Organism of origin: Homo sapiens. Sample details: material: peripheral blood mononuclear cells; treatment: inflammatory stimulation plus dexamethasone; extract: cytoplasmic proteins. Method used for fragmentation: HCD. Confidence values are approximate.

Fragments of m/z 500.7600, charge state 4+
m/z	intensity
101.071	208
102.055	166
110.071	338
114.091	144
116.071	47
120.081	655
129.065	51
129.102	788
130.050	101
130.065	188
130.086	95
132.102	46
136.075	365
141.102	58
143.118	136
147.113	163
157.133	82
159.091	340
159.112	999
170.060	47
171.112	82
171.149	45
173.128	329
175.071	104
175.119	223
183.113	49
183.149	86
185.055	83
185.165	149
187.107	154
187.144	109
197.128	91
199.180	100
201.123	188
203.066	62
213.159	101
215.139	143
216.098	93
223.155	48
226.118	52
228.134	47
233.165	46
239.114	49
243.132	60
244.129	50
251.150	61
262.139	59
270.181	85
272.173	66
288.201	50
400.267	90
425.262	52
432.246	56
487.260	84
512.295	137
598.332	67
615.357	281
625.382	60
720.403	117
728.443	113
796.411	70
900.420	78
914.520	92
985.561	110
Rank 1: SVDSQFTHLAWINTPRK, probability 90%
Elemental formula: C90H138N26O26
Calculated mass: 1999.0276 Da
Precursor mass error: -8.3 ppm
Intensity explained: 48%
From protein: Peroxiredoxin-2 (PRDX2, P32119)
Protein positions: 76-92
Species: Homo sapiens
Neutral mass: 1999.011 Da
Order not shown by the fragments: S1-V2, D3-L9, N13-T14, P15-R16
Matched peaks: 101.071 [imm Q] | 110.071 [imm H] | 120.081 [imm F] | 129.102 [y1-H2O] | 130.086 [y1-NH3] | 147.113 [y1] | 159.091 [imm W] | 159.112 [a2] | 187.107 [b2] | 400.267 [y3] | 598.332 [y5-NH3] | 615.357 [y5] | 728.443 [y6] | 914.520 [y7] | 985.561 [y8]